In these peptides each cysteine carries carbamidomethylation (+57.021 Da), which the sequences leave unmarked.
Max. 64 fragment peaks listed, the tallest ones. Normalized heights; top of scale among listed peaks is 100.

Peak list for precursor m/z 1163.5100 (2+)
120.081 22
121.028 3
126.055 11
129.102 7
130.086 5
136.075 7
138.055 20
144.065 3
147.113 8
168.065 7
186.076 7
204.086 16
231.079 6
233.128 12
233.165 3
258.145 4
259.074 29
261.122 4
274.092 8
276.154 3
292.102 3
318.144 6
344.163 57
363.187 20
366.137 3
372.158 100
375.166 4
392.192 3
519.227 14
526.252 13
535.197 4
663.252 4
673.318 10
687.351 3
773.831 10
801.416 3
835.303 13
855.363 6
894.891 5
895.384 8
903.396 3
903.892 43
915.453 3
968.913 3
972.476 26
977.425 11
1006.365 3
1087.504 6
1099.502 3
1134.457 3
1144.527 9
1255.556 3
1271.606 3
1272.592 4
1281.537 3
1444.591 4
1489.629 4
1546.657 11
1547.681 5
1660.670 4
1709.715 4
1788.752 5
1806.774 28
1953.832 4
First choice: CVLFPYGGCQGN[+0.9840]GNKFYSEK, strong
Mods: deamidation on N12; Elemental formula: C103H148N26O32S2; Calculated monoisotopic mass: 2325.0194 Da; Error: -6.0 ppm; Matched intensity: 49%; Bond coverage: 16 of 19; Protein's organism: Homo sapiens; Precursor neutral mass: 2325.005 Da; Stretches of unproven order: C1-L3, G8-C9
Marked peaks:
- 903.892: y16^2
- 1806.774: y16
- 972.476: y8
- 120.081: imm F
- 363.187: y3
- 526.252: y4
- 233.128: int. PY-CO
- 977.425: y17^2
- 1546.657: y14
- 673.318: y5
- 773.831: y14^2
- 1144.527: y10
- 895.384: y16-NH3^2
- 147.113: y1
- 129.102: y1-H2O
- 136.075: imm Y
- 318.144: int. PYG
- 855.363: y15^2
- 1087.504: y9
- 130.086: y1-NH3
- 894.891: y16-H2O^2
- 1788.752: y16-H2O
- 375.166: int. PYGG
- 258.145: y2-H2O
- 1272.592: y11
- 535.197: int. PYGGC
- 1489.629: y13
- 663.252: int. PYGGCQ
- 1709.715: y15
- 1953.832: y17
- 261.122: int. PY
- 276.154: y2
- 968.913: y17-NH3^2
- 915.453: y7
- 801.416: y6
- 1255.556: y11-NH3

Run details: Source organism: Homo sapiens. Sample conditions: material: urine; clinical group: healthy; extract: protein fraction (ultrafiltration retentate, digested); fraction: fraction 3-5; method: LC-MS/MS, Q Exactive. Fragmentation type: HCD.